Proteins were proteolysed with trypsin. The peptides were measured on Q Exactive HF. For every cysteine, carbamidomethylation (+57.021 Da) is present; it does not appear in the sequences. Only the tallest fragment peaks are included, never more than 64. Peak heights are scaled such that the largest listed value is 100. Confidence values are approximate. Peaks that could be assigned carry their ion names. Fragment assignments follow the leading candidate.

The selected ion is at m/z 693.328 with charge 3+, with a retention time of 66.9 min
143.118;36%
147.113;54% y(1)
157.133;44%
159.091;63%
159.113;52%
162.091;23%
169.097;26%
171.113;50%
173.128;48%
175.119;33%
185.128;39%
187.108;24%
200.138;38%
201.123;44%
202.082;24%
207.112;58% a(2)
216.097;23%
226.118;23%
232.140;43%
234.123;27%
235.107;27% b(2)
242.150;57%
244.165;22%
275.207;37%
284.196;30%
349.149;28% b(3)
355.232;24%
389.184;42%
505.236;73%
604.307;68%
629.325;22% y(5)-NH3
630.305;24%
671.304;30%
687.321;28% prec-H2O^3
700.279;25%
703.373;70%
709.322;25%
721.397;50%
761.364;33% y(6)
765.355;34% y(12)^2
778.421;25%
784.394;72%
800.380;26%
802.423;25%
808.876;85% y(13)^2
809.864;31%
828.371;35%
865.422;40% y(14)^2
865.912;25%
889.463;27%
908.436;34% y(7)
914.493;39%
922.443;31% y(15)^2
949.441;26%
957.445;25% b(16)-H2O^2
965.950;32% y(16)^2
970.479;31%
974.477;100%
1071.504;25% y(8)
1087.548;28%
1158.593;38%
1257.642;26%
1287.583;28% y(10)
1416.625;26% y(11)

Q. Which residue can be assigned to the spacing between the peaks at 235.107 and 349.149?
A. The gap amounts to 114.042; the matching residue is asparagine (N) at residue mass 114.043.

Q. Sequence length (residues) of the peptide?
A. Residue count: 17.

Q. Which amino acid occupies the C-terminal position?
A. It is lysine (K).

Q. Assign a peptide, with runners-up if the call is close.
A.
1. FSNLSLEDTYFDRDVEK, high, 99%
Likely co-fragmented peptide: DRNGEVLWNTSVVVGTDGR, 3+, precursor 692.02. Ions: y(1) at 175.119, y(2) at 232.140, y(5) at 505.236, y(6) at 604.307, b(6) at 671.304, y(7) at 703.373, b(7) at 784.394